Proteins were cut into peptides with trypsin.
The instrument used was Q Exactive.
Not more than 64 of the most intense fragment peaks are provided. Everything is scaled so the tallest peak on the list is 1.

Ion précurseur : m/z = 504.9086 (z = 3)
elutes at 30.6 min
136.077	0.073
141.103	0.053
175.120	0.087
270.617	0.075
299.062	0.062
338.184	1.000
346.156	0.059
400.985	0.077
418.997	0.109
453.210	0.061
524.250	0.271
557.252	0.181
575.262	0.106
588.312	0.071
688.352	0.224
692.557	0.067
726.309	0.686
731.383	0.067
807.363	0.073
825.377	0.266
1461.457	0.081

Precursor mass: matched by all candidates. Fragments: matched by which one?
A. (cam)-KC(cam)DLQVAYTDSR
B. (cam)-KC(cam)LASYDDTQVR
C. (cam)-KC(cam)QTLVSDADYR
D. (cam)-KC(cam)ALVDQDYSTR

Which one? C, (cam)-KC(cam)QTLVSDADYR.

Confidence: 85%
Peak annotations:
| m/z | ion |
|---|---|
| 175.120 | y1 |
| 338.184 | y2 |
| 453.210 | y3 |
| 524.250 | y4 |
| 726.309 | y6 |
| 825.377 | y7 |
| 346.156 | b2 |
| 575.262 | b4 |
| 688.352 | b5 |
| 807.363 | y7-H2O |
| 557.252 | b4-H2O |
| 136.077 | Y immonium |